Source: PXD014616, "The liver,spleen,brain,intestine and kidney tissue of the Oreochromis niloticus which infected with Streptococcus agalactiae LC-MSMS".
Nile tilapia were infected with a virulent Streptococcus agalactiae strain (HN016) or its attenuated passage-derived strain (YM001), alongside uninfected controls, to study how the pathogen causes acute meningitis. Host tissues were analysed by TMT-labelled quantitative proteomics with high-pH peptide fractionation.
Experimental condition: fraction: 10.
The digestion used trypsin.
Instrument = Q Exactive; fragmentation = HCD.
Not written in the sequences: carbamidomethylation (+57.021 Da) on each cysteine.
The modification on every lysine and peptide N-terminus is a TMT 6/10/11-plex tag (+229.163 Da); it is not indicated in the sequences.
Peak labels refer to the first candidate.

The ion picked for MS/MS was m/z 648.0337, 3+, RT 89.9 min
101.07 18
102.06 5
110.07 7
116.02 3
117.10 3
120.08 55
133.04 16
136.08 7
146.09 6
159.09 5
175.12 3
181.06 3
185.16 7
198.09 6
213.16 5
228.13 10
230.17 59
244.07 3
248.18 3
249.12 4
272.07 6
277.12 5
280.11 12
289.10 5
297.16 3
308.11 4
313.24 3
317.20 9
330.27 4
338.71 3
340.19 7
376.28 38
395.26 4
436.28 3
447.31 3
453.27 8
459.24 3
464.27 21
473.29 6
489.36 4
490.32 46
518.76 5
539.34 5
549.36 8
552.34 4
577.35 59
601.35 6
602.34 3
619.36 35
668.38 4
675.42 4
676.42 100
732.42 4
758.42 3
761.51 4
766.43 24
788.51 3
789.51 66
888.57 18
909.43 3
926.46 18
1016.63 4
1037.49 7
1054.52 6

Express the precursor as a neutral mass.
Multiplying (m/z − 1.00728) by 3 gives a neutral mass of 1941.079 Da.

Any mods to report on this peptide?
None to report.

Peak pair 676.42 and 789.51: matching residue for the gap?
They sit 113.09 apart, and that matches leucine or isoleucine (L/I) (residue mass 113.08).

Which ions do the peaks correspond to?
Imm-Q (101.07), Imm-E (102.06), Imm-F (120.08), Imm-C(cam) (133.04), int LV-CO (185.16), int LV (213.16), int VQ (228.13), whole tag (230.17), int FE-CO (249.12), int FE (277.12), int CF-CO (280.11), int QC (289.10), int CF (308.11), b1 (317.20), y1 (376.28), a2 (436.28), b2 (464.27), y2-NH3 (473.29), y2 (490.32), y6-H2O++ (518.76), a3 (549.36), b3 (577.35), y3-H2O (601.35), y3-NH3 (602.34), y3 (619.36), b4 (676.42), a5 (761.51), y4 (766.43), b5 (789.51), b6 (888.57), y5-NH3 (909.43), y5 (926.46), b7 (1016.63), y6-NH3 (1037.49), y6 (1054.52)

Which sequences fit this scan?
* SFLVLVQCFENK (99%)

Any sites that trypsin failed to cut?
None present.

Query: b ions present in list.
b1, b2, b3, b4, b5, b6 and b7.

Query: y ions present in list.
y1, y2, y3, y4, y5 and y6.

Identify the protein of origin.
Annexin (ANXA2, I3KDQ2), residues 264 to 275.